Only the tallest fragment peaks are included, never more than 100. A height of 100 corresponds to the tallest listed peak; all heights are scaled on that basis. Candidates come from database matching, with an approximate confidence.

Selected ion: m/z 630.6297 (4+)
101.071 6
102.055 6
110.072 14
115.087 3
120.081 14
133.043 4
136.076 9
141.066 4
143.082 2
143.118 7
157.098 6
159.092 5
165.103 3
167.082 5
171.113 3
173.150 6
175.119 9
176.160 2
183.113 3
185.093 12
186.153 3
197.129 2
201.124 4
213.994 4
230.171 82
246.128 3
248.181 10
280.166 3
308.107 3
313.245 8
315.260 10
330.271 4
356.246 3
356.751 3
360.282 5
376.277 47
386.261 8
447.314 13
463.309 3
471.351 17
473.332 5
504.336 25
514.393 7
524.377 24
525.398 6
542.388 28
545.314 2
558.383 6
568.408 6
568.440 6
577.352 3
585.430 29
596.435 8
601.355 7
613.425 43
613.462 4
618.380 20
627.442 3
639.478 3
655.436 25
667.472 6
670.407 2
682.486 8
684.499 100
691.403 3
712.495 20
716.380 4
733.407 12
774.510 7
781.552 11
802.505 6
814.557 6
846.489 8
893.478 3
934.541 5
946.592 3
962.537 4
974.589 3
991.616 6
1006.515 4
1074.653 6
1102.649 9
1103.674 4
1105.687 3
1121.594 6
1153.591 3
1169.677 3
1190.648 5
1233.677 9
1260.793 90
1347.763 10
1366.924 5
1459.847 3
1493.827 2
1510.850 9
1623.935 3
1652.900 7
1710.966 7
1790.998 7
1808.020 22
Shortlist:
1. IK[TMT6plex]AAVPSIK[TMT6plex]FC[Carbamidomethyl]LDNGAK[TMT6plex], probability 99%
PTMs: a TMT 6/10/11-plex tag on K2, a TMT 6/10/11-plex tag on K9, carbamidomethylation on C11 and a TMT 6/10/11-plex tag on K17
Elemental formula: C106[13C]12H198N25[15N]3O29S
Calculated monoisotopic mass: 2518.4914 Da
Mass error: -0.7 ppm
Protein match: Phosphoglycerate kinase 1 (PGK1, P00558)
Organism: Homo sapiens
Order not fixed by the main ion series: I1-K2
Interpreted peaks: 376.277 y1, 447.314 y2, 504.336 y3, 618.380 y4, 733.407 y5, 846.489 y6, 1006.515 y7, 1153.591 y8, 1510.850 y9, 1623.935 y10, 1710.966 y11, 1808.020 y12, 471.351 b2, 542.388 b3, 613.425 b4, 712.495 b5, 356.751 b5++, 1366.924 b9, 601.355 y4-NH3, 716.380 y5-NH3, 1493.827 y9-NH3, 1790.998 y12-NH3, 524.377 b3-H2O, 514.393 a3, 585.430 a4, 684.499 a5, 558.383 SIK[TMT6plex] internal, 655.436 PSIK[TMT6plex] internal, 802.505 PSIK[TMT6plex]F internal, 962.537 PSIK[TMT6plex]FC[Carbamidomethyl] internal, 120.081 imm F, 133.043 imm C(cam), 230.171 intact tag

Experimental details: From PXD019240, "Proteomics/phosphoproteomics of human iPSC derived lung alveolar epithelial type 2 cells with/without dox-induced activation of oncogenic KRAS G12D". The sample derives from Homo sapiens. Conditions of this sample: strain: iPSC line with NKX2-1 GFP and SFTPC tdTomato reporters; material: iPSC-derived alveolar epithelial type 2 cells; genotype: doxycycline-inducible KRAS G12D in AAVS1; extract: whole proteome; tmt mix: doxycycline vs vehicle. The protease used was trypsin. The peptides were measured on Q Exactive HF-X. Multiply charged fragments may be listed at their singly charged m/z, since the data were charge-deconvoluted.